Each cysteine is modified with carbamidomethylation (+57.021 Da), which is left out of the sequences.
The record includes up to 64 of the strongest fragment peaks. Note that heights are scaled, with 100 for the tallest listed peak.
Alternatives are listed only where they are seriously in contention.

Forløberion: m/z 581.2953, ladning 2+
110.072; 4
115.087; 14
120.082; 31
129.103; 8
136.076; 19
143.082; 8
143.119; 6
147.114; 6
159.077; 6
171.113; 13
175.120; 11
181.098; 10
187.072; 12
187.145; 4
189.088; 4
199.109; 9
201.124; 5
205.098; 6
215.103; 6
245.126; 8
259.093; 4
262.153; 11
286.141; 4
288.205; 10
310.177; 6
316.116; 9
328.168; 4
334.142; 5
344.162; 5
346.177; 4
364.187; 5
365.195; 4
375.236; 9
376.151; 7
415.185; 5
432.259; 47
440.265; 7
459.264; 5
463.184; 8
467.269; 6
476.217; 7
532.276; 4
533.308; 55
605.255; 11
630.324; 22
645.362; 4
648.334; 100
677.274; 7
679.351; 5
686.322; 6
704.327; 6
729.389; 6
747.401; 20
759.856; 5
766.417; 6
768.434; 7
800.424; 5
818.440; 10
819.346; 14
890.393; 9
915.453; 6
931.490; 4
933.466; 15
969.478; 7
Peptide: EVDAVDTGISR
Reliability: 90%
Protein: DNA fragmentation factor subunit alpha (DFFA, O00273)
Organism: Homo sapiens
Neutral mass: 1160.576 Da
Stretches of unproven order: E1-V2
Explained peaks: 648.334 y6 | 533.308 y5 | 432.259 y4 | 630.324 y6-18 | 747.401 y7 | 933.466 y9 | 171.113 AV internal | 187.072 DA internal | 262.153 y2 | 175.120 y1 | 818.440 y8 | 375.236 y3 | 245.126 y2-17 | 215.103 VD internal | 143.119 AV-28 internal | 915.453 y9-18 | 159.077 TG internal | 729.389 y7-18 | 201.124 a2 | 415.185 b4 | 800.424 y8-18 | 286.141 VDA internal | 365.195 y7-18^2

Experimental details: The sample under study is from Homo sapiens. Fragment ions were generated by HCD.